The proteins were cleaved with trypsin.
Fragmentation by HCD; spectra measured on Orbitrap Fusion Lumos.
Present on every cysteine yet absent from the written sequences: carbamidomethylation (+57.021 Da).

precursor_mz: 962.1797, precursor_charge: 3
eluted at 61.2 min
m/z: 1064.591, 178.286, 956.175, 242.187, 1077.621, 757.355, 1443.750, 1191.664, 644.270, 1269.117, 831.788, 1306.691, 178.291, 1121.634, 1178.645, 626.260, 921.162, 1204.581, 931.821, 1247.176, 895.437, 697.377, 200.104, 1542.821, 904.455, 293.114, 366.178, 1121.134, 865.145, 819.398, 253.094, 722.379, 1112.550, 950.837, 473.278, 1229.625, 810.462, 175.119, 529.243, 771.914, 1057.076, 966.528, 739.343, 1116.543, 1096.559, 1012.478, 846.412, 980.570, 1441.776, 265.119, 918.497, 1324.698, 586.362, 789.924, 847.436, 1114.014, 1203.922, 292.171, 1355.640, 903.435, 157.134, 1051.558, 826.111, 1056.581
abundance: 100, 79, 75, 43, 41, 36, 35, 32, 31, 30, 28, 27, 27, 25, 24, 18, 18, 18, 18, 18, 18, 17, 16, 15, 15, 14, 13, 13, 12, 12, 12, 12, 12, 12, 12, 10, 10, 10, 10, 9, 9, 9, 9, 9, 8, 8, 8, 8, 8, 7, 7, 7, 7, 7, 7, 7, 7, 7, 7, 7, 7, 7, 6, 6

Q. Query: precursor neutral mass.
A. 2883.517 Da, which is the difference m/z − 1.00728 multiplied by 3.

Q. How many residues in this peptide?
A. Residues: 26.

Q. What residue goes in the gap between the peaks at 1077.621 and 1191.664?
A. The two peaks differ by 114.043; this matches asparagine (N), residue mass 114.043.

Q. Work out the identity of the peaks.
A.
175.119,y1
253.094,internal HD
293.114,b2
366.178,internal HDI
473.278,internal IPVY
529.243,b4
586.362,internal PVYLI
626.260,b5-H2O
644.270,b5
697.377,y7
722.379,y14²⁺
739.343,b6-H2O
757.355,b6
771.914,y15²⁺
789.924,b13²⁺
810.462,y8
831.788,y23³⁺
847.436,b14²⁺
904.455,b15²⁺
956.175,precursor-H2O³⁺
966.528,y18²⁺
980.570,y10
1064.591,y20²⁺
1077.621,y11
1116.543,b9
1121.134,y21²⁺
1121.634,y21²⁺ 13C
1178.645,y22²⁺
1191.664,y12
1229.625,b10
1247.176,y23²⁺
1306.691,y13
1324.698,b11-H2O
1441.776,b12
1443.750,y14
1542.821,y15

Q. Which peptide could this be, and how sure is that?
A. EYVHDIPVYLIVHDNPGLLGSGAHLR (firm)